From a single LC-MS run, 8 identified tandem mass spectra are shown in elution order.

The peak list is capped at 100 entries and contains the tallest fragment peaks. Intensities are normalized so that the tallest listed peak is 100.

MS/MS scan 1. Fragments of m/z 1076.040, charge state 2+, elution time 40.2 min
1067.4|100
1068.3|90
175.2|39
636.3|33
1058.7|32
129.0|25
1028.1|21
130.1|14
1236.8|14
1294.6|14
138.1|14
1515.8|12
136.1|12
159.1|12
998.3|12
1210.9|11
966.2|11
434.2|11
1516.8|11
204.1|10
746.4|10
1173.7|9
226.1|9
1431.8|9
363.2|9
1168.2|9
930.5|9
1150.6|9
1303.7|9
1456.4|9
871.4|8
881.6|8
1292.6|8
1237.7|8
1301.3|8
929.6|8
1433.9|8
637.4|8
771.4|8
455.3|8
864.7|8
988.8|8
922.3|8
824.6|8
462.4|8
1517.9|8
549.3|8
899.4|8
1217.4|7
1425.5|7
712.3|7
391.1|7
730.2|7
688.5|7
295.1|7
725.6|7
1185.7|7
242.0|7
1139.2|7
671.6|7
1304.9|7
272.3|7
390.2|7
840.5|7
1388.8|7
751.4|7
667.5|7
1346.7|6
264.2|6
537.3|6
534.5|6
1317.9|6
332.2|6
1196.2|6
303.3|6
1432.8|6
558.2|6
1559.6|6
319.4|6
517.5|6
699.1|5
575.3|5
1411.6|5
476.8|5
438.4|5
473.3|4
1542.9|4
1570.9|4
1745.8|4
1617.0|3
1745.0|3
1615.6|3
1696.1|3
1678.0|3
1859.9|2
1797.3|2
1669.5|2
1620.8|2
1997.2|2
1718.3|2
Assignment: GYGIALQHGSPYRDVFSQR, confident
Annotation: Imm-Y 136.1 | y1 175.2 | b2-NH3 204.1 | y2 303.3 | a4 363.2 | y3 390.2 | b4 391.1 | a5 434.2 | b5 462.4 | y4 537.3 | b6 575.3 | y5 636.3 | y5 isotope 637.4 | y6 751.4 | b8 840.5 | y17++ 966.2 | prec-H2O++ 1067.4 | y9-NH3 1150.6 | y10-H2O 1236.8 | y10-H2O isotope 1237.7 | y11-NH3 1294.6 | y12-NH3 1431.8 | y12-NH3 isotope 1432.8 | b14 1515.8 | b14 isotope 1516.8 | b16-NH3 1745.0 | b16-NH3 isotope 1745.8

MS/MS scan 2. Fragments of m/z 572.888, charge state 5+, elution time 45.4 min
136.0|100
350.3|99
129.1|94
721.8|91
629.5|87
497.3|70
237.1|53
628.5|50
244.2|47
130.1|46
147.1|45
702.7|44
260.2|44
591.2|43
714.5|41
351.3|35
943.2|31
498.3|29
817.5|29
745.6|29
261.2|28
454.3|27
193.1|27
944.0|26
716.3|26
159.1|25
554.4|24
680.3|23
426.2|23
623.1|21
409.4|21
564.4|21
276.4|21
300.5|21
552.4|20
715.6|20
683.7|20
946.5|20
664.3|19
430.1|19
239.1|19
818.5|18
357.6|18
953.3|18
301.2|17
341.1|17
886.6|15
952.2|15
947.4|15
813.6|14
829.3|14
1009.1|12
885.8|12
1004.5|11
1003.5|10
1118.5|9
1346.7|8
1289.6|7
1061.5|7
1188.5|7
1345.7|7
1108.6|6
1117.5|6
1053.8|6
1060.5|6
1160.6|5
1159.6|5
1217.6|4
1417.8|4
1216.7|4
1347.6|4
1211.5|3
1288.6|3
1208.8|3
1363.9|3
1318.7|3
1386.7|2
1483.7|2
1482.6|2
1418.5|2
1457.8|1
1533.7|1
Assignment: VHLFMAGGYDDRIPENVEHYKELK, confident
Annotation: y1-H2O 129.1 | Imm-Y 136.0 | y1 147.1 | b2 237.1 | y2 260.2 | b3 350.3 | b3 isotope 351.3 | y6++ 409.4 | b4 497.3 | b4 isotope 498.3 | y13+++ 552.4 | y5 680.3 | y16+++ 683.7 | y17+++ 702.7 | y18+++ or b19-H2O+++ 721.8 | y6 817.5 | y6 isotope 818.5 | y14++ 885.8 | y15++ 943.2 | y7 946.5 | y7 isotope 947.4 | y19++ 1117.5 | y9 1159.6 | b11-H2O 1188.5 | y10 1288.6 | b12-NH3 1345.7

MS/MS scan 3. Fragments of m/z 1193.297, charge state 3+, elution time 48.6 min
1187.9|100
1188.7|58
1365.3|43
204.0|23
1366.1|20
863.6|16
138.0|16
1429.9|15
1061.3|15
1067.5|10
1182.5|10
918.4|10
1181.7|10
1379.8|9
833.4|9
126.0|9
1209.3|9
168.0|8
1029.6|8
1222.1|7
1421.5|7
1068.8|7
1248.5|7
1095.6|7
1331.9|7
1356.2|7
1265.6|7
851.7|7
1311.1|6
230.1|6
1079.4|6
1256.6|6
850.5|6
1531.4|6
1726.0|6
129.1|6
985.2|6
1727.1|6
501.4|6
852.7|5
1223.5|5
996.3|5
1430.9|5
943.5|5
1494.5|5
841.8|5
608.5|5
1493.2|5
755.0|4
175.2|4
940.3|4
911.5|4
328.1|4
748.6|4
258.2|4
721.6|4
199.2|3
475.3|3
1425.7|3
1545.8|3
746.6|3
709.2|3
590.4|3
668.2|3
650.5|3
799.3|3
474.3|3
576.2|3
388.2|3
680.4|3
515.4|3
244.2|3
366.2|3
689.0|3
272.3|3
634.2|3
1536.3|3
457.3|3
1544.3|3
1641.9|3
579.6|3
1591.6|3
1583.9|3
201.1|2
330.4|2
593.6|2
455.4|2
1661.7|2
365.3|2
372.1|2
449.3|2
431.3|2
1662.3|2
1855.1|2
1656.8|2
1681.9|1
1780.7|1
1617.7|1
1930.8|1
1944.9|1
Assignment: QESFTKEPTSGPPAPGKLPHISSHPLLQDLAAAR, confident
Annotation: y1 175.2 | a2 230.1 | b2 258.2 | b3-NH3 328.1 | y4 388.2 | y5 501.4 | b5-NH3 576.2 | b7-NH3 833.4 | b7 850.5 | y16++ 863.6 | b18-H2O++ or b18-NH3++ 918.4 | y20++ 1061.3 | y10 1067.5 | y24++ 1222.1 | y29++ 1493.2 | y16 1726.0 | y16 isotope 1727.1

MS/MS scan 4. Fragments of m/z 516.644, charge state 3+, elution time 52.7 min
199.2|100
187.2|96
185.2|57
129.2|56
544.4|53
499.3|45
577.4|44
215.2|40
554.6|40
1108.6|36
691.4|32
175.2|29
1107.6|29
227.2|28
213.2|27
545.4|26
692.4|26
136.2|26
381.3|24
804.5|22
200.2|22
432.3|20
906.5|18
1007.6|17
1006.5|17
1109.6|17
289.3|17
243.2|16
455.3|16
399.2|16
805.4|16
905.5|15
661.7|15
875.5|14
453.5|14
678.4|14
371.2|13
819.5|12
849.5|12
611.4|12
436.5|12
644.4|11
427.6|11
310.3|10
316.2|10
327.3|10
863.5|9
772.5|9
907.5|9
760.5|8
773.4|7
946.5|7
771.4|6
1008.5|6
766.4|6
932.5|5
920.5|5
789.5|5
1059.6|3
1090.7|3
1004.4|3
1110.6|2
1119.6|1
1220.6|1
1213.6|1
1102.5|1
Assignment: LITITTTLFPKGSR, confident
Annotation: y1 175.2 | a2 199.2 | b2 227.2 | b3-H2O 310.3 | y8++ 453.5 | y5 544.4 | y10++ 554.6 | y12++ 661.7 | b13-H2O++ 678.4 | y6 691.4 | y7 804.5 | y8 905.5 | y9 1006.5 | y10-NH3 1090.7 | y10 1107.6 | y11 1220.6

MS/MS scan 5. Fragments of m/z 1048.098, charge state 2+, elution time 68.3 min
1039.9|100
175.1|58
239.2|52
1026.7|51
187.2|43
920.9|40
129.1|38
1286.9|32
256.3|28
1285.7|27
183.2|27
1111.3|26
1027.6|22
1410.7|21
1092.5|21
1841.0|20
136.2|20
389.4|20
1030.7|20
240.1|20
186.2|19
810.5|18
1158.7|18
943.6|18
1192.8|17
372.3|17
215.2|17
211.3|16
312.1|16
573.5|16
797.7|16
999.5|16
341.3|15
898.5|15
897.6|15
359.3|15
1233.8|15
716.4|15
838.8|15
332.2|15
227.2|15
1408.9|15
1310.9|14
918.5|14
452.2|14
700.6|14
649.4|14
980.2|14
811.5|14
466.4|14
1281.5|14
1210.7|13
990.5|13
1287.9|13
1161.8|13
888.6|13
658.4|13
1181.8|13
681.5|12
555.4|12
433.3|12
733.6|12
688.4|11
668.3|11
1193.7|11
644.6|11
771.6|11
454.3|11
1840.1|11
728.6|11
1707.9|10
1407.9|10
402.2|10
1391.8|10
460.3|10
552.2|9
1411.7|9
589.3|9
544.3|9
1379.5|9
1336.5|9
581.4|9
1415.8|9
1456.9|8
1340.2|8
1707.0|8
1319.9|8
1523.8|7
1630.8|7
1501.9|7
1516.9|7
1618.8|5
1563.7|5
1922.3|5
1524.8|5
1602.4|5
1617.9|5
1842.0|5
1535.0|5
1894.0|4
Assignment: VRPLNTEGSLNLLGLETIR, fairly confident
Annotation: y1 175.1 | b2-NH3 239.2 | b2 256.3 | y3-NH3 372.3 | y3 389.4 | b4 466.4 | b6 681.5 | y6 688.4 | b7 810.5 | y8-NH3 897.6 | y17++ 920.9 | prec-NH3++ 1039.9 | b11 1181.8 | y11-H2O 1210.7 | y12 1285.7 | b13 1407.9 | b16 1707.0 | b16 isotope 1707.9 | y17 1840.1

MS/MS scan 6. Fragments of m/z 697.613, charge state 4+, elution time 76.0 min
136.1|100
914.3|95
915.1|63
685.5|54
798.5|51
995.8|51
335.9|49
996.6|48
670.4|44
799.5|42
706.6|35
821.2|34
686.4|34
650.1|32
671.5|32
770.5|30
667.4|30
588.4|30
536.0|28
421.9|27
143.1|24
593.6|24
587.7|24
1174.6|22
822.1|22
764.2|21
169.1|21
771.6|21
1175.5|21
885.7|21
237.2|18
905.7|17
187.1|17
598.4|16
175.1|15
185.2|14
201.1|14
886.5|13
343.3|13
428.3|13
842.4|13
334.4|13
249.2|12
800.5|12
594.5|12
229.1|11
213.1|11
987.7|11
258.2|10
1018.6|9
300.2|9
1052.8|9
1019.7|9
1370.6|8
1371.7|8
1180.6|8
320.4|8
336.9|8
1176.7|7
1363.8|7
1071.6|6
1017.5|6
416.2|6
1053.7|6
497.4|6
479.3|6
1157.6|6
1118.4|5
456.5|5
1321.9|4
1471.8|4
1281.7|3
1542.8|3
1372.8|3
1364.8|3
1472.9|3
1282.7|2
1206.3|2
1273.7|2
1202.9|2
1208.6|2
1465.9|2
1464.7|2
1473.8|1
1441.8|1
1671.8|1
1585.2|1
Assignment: RTLGLGSLYGENDLLDLDGDPLRER, confident
Annotation: Imm-Y 136.1 | y1 175.1 | b2 258.2 | y5++ 335.9 | a3 or b7++ 343.3 | y7++ 421.9 | b4 428.3 | y8++ 479.3 | y9++ 536.0 | y10++ 593.6 | b6 598.4 | y11++ 650.1 | b7-H2O 667.4 | y5 670.4 | b7 685.5 | y12++ 706.6 | y13++ 764.2 | b8 798.5 | y14++ 821.2 | y7 842.4 | y15++ 885.7 | y16++ 914.3 | y17++ 995.8 | b10 1018.6 | y21++ 1180.6 | y11-NH3 1281.7 | y11-NH3 isotope 1282.7 | b14-H2O 1471.8 | b14-H2O isotope 1472.9

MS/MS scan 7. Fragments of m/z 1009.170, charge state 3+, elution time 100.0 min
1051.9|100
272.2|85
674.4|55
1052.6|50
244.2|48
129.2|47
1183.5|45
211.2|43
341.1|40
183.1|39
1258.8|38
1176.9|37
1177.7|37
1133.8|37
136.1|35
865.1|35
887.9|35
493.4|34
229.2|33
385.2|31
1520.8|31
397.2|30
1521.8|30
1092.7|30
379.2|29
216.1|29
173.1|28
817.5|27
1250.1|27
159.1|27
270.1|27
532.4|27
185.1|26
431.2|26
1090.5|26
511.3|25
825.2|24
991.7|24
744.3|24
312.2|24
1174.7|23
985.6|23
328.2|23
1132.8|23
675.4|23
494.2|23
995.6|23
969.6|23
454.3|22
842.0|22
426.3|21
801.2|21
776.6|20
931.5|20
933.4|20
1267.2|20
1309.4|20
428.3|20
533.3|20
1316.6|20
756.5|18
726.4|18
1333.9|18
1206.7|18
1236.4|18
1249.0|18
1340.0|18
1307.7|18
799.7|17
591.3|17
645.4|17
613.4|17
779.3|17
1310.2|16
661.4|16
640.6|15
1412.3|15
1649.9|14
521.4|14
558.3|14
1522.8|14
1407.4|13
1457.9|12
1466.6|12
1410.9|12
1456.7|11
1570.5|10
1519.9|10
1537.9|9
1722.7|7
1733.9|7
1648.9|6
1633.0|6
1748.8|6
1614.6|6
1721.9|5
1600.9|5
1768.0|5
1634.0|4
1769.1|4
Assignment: [-17.0265]-QLATNYSYPENIKGELETSQMLFIPR, confident
Annotation: Imm-Y 136.1 | y2 272.2 | b4-H2O 379.2 | y3 385.2 | b4 397.2 | b5 511.3 | y4 532.4 | y5 645.4 | b6 674.4 | b6 isotope 675.4 | b7-NH3 or b13-H2O++ 744.3 | y6 776.6 | y14++ 825.2 | y18++ 1051.9 | b19-H2O++ 1052.6 | y9 1092.7 | y20++ 1176.9 | y25++ 1457.9 | y13 1520.8 | y13 isotope 1521.8 | y14 1648.9

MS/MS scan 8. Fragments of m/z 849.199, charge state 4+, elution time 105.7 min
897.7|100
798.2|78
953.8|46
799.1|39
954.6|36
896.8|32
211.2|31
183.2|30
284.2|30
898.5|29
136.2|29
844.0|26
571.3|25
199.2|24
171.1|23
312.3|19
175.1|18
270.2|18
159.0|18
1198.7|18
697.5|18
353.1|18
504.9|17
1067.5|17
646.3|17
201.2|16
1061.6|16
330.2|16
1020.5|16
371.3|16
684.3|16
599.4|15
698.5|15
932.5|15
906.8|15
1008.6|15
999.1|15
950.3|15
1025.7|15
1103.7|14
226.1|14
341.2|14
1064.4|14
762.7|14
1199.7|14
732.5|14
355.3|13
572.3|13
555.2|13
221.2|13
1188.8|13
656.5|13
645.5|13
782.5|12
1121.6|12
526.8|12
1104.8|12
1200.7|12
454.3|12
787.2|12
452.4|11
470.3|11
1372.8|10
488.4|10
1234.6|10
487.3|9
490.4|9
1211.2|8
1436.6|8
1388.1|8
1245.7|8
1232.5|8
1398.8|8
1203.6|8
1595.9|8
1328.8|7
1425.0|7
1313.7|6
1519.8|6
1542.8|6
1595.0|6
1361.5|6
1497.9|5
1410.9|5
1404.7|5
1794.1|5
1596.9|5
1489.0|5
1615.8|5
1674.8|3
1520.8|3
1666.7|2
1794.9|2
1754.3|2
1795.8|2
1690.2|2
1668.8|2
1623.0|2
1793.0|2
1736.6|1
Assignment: VAVIADEAYSPADSVLPTPVAEHSLELMLLSR, confident
Annotation: Imm-Y 136.2 | b2 171.1 | y1 175.1 | b3 270.2 | a4 355.3 | b5 454.3 | y4-H2O 470.3 | y4 488.4 | y6 732.5 | y14++ 798.2 | y16++ 896.8 | b9 932.5 | y17++ 953.8 | y9 1061.6 | y10 1198.7 | y10 isotope 1199.7 | y24++ 1313.7 | b27++ 1388.1 | y12 1398.8 | y14 1595.0 | y16 1793.0

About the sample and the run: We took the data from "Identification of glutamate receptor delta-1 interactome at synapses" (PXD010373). The sample was obtained from Mus musculus. Recorded for this sample: strain: Swiss; material: brain synaptic membrane fraction; time: postnatal day 15; extract: immunoprecipitation, on-bead tryptic digest. Digestion: trypsin. Instrument = Orbitrap Fusion Lumos; fragmentation = HCD. Fragment m/z values are accurate only to about 0.5.